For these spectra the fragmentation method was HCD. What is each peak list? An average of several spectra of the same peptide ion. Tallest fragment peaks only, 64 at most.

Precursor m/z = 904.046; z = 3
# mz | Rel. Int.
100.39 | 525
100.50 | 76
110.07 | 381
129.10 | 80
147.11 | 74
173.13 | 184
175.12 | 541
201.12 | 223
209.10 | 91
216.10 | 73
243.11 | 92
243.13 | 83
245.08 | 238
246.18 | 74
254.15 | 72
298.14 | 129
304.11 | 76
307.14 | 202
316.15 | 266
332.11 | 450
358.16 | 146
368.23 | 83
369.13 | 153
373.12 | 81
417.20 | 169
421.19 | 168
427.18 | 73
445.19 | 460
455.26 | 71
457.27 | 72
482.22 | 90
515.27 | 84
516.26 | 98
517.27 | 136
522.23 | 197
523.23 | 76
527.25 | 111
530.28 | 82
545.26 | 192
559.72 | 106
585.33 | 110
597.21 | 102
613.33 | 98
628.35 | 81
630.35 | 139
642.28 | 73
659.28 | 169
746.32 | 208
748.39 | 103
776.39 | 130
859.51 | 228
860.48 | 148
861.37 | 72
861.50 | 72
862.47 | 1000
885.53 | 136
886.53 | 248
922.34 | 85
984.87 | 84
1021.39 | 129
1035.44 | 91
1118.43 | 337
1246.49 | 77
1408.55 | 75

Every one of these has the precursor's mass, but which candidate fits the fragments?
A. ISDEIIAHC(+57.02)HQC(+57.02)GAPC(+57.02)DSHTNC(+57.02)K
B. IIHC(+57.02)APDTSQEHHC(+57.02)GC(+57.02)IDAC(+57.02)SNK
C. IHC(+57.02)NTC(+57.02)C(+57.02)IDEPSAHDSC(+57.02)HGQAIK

Choice A (ISDEIIAHC(+57.02)HQC(+57.02)GAPC(+57.02)DSHTNC(+57.02)K). The counts of b and y ions that match are 14 for A, 1 for B and 1 for C.

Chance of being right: 99%
Identified fragments: 110.07: immonium H, 129.10: y1-H2O, 147.11: y1, 173.13: a2, 201.12: b2, 298.14: b3-H2O, 307.14: y2, 316.15: b3, 332.11: internal SDE, 358.16: internal DEI, 369.13: internal AHC(+57.02), 373.12: internal PC(+57.02)D, 417.20: a4, 421.19: y3, 427.18: b4-H2O, 445.19: b4, 482.22: internal IAHC(+57.02), 522.23: y4, 559.72: y9++, 597.21: internal PC(+57.02)DSH, 659.28: y5, 746.32: y6, 984.87: y16++, 1021.39: y8, 1118.43: y9, 1246.49: y11